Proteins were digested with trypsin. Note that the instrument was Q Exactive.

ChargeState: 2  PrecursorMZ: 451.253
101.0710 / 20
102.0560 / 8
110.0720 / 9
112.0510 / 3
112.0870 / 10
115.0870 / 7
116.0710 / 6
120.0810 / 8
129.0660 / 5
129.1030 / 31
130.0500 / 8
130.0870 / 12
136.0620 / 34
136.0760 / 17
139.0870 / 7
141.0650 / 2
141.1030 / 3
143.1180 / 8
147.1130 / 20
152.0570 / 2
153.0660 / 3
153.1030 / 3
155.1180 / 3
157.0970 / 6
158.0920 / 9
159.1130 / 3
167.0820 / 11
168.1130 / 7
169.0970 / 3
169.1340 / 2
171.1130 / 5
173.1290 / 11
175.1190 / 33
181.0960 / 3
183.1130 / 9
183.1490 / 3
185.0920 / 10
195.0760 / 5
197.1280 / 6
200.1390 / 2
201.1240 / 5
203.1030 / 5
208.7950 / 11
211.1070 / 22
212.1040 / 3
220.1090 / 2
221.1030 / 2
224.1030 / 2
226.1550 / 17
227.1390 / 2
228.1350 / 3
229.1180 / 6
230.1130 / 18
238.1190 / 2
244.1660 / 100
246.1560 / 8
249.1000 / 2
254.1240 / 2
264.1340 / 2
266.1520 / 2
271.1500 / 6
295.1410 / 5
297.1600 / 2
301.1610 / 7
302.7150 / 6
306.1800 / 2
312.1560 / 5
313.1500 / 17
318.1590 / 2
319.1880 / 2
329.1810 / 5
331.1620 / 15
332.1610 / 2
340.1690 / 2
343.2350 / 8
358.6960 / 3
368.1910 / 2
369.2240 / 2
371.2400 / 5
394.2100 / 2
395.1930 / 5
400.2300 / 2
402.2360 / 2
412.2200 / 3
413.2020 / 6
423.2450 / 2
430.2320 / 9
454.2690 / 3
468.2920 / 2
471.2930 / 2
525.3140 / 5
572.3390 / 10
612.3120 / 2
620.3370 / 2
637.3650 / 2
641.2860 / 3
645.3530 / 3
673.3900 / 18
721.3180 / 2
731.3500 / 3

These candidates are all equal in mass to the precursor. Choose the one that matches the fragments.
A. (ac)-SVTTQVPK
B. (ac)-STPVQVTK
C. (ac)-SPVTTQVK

Option A. Matched b and y ions by option: 8 for A, 2 for B and 2 for C.

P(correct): 99%
Assignments: y2 = 244.1660; y1-H2O = 129.1030; b2-H2O = 211.1070; y1 = 147.1130; immonium Q = 101.0710; y6 = 673.3900; TTQ-H2O internal = 313.1500; y2-H2O = 226.1550; TTQ internal = 331.1620; y1-NH3 = 130.0870; y5 = 572.3390; VTTQ internal = 430.2320; y3 = 343.2350; b1 = 130.0500; a1 = 102.0560; b2 = 229.1180; b4-H2O = 413.2020; a2 = 201.1240; TQV internal = 329.1810; b3-H2O = 312.1560; y4-NH3 = 454.2690; y2-NH3 = 227.1390; y4 = 471.2930